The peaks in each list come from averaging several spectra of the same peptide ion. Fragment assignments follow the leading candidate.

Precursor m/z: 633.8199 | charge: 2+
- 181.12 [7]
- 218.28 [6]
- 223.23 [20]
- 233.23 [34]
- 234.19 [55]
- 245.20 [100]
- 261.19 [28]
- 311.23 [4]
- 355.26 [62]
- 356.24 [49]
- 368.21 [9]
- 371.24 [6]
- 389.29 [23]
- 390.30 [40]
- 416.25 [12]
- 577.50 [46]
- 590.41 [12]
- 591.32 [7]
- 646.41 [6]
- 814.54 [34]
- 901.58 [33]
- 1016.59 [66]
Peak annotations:
mz,ion
1016.59,y10
577.50,y11^2+
814.54,y8
233.23,b2-H2O
901.58,y9
223.23,a2
416.25,y4-H2O
646.41,y6
311.23,b6^2+
Rank 1: LHDSPADPVSTK
P(correct): 0.99
Molecular formula: C54H87N15O20
Theoretical neutral mass: 1265.6252 Da
Intensity explained: 39%
Stretches of unproven order: P5-A6, D7-K12

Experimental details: Species of origin: Zea mays. The technique used to fragment the peptides was HCD. Fragment tolerance: 0.5 m/z.